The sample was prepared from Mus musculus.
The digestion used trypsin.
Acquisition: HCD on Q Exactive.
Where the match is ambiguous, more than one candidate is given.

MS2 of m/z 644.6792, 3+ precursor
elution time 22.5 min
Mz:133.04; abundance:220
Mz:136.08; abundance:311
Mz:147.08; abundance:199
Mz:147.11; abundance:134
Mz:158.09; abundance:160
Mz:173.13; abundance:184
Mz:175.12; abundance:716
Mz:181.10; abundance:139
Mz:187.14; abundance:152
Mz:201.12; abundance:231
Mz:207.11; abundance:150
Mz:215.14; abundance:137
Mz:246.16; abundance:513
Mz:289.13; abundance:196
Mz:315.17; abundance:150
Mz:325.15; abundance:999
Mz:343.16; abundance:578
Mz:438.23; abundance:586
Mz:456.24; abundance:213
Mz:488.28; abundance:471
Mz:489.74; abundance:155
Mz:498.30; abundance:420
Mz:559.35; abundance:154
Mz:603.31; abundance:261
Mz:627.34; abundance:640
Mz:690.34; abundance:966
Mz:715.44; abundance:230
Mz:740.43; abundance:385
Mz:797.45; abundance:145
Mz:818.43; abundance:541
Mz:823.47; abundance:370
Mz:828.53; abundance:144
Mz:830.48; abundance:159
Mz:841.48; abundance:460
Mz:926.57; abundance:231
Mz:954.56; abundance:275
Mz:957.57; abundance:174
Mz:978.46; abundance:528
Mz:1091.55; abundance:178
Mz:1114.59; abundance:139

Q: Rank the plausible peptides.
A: RILDELTLC(cam)KSDLEAR (prob. 0.99)

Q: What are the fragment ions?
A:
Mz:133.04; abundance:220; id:imm. C(cam)
Mz:136.08; abundance:311; id:none
Mz:147.08; abundance:199; id:none
Mz:147.11; abundance:134; id:none
Mz:158.09; abundance:160; id:y1-NH3
Mz:173.13; abundance:184; id:none
Mz:175.12; abundance:716; id:y1
Mz:181.10; abundance:139; id:none
Mz:187.14; abundance:152; id:int. LT-CO
Mz:201.12; abundance:231; id:none
Mz:207.11; abundance:150; id:none
Mz:215.14; abundance:137; id:int. LT
Mz:246.16; abundance:513; id:y2
Mz:289.13; abundance:196; id:int. C(cam)K
Mz:315.17; abundance:150; id:none
Mz:325.15; abundance:999; id:none
Mz:343.16; abundance:578; id:none
Mz:438.23; abundance:586; id:none
Mz:456.24; abundance:213; id:none
Mz:488.28; abundance:471; id:y4
Mz:489.74; abundance:155; id:y8²⁺
Mz:498.30; abundance:420; id:b4
Mz:559.35; abundance:154; id:none
Mz:603.31; abundance:261; id:y5
Mz:627.34; abundance:640; id:b5
Mz:690.34; abundance:966; id:y6
Mz:715.44; abundance:230; id:none
Mz:740.43; abundance:385; id:b6
Mz:797.45; abundance:145; id:none
Mz:818.43; abundance:541; id:y7
Mz:823.47; abundance:370; id:b7-H2O
Mz:828.53; abundance:144; id:none
Mz:830.48; abundance:159; id:none
Mz:841.48; abundance:460; id:b7
Mz:926.57; abundance:231; id:a8
Mz:954.56; abundance:275; id:b8
Mz:957.57; abundance:174; id:none
Mz:978.46; abundance:528; id:y8
Mz:1091.55; abundance:178; id:y9
Mz:1114.59; abundance:139; id:b9

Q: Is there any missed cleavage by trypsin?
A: 2 (after R1 and K10).